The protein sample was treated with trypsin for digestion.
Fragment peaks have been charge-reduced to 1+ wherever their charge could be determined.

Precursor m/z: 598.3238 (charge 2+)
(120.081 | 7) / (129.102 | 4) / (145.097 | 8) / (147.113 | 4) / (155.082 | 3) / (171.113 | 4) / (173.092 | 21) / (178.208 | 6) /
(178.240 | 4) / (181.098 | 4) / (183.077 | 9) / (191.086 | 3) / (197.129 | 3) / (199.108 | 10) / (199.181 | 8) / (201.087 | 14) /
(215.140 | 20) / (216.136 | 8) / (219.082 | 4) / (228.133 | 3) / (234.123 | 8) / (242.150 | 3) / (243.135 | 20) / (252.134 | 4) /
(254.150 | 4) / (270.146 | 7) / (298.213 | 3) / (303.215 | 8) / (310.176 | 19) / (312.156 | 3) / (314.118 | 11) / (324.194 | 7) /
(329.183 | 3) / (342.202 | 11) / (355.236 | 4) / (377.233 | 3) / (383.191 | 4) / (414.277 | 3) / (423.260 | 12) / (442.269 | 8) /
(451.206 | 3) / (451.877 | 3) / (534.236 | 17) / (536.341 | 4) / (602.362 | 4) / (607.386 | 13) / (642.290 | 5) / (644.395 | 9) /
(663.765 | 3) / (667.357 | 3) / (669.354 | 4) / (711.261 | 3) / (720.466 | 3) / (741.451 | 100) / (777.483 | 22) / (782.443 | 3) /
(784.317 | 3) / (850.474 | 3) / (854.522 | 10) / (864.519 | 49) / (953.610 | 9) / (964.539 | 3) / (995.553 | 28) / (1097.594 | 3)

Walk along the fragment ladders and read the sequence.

With a charge of 2+, the precursor at m/z 598.3238 amounts to 1194.633 Da as a neutral molecule.

y-ion ladder, read starting at the C-terminus, from H2O plus a proton (19.018):
y1 147.113: +128.095 = K
y2 310.176: +163.063 = Y
y3 423.260: +113.084 = L/I
y4 536.341: +113.081 = L/I
y5 607.386: +71.045 = A
y6 720.466: +113.080 = L/I
y7 777.483: +57.017 = G
y8 864.519: +87.036 = S
y9 995.553: +131.034 = M
Last y ion to whole peptide (MH+): 200.09 = a gap, perhaps A + E

Together the steps give <gap 200.09>MSGLALLYK, with each open stretch written as its mass. Each L may be isoleucine.

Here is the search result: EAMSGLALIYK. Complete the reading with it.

Gap 200.09 -> EA (200.080)
Whole peptide: calculated 1194.632 Da, measured 1194.633.

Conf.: 99%
Labelled peaks:
y1-H2O: 129.102
y1: 147.113
a2: 173.092
b2-H2O: 183.077
b2: 201.087
int(GLA): 242.150
int(LAL): 298.213
y2: 310.176
b3-H2O: 314.118
int(SGLA): 329.183
int(GLAL): 355.236
y3: 423.260
y4: 536.341
y5: 607.386
b7-H2O: 642.290
y6: 720.466
y7: 777.483
y8: 864.519
y9: 995.553